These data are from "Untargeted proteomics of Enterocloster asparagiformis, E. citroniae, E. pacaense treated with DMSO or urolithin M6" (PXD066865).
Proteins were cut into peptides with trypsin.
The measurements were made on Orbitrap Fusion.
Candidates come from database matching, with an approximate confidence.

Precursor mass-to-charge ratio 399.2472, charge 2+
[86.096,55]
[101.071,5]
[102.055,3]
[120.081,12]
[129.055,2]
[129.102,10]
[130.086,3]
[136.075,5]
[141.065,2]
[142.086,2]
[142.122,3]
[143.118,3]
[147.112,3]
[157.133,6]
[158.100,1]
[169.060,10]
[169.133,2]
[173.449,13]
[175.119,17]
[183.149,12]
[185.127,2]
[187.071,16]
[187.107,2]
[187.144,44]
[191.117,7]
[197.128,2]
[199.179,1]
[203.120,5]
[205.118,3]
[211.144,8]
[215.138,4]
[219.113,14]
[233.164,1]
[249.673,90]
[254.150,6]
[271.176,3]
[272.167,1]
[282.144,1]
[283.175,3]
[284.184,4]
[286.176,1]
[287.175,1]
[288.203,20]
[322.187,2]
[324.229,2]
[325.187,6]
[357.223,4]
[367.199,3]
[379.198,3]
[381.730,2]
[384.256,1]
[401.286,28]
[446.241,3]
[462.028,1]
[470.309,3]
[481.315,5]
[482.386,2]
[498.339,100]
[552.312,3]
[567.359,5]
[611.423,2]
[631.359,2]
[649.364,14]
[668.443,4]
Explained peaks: 175.119 y(1), 288.203 y(2), 401.286 y(3), 498.339 y(4), 249.673 y(4)++, 611.423 y(5), 668.443 y(6), 187.071 b(2), 271.176 y(2)-NH3, 384.256 y(3)-NH3, 481.315 y(4)-NH3, 169.060 b(2)-H2O, 282.144 b(3)-H2O, 379.198 b(4)-H2O, 102.055 a(1), 183.149 internal LP-CO, 211.144 internal LP, 324.229 internal LPL, 86.096 L/I immonium
Likeliest peptide: EGLPLIR
Posterior probability: 50%
Also possible: EGIPLIR - 50%
The sequence fits with Ile and with Leu.
Neutral mass: 796.480 Da